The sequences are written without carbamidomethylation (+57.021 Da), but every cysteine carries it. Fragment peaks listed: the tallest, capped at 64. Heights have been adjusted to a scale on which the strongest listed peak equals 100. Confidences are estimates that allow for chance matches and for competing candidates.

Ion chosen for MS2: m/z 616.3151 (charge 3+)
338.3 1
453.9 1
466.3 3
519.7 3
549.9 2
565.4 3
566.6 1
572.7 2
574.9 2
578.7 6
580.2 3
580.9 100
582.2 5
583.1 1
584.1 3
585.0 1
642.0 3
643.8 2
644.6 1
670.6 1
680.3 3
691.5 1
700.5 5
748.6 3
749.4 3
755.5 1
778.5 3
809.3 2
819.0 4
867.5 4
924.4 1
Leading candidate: LPAKPE(+14.02)VSSDEDVQYR (confidence 75%) or LPAK(+14.02)PEVSSDEDVQYR (confidence 5%) or anything else (confidence 20%)
Protein match: Trifunctional enzyme subunit alpha, mitochondrial (Hadha, Q8BMS1) | Position in protein: 661-676 | Species: Mus musculus | Neutral mass: 1845.923 Da
Peaks accounted for under the best match:
m/z 466.3: y3
m/z 519.7: b10^2
m/z 549.9: y9^2
m/z 565.4: y4
m/z 578.7: y15^3
m/z 642.0: b12^2
m/z 680.3: y5
m/z 749.4: b7
m/z 819.0: y14^2
m/z 867.5: y15^2

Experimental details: The sample is from Mus musculus. The peptides come from proteins digested with trypsin. Acquired on LTQ Orbitrap Discovery with CID. Fragment m/z values are accurate only to about 0.5.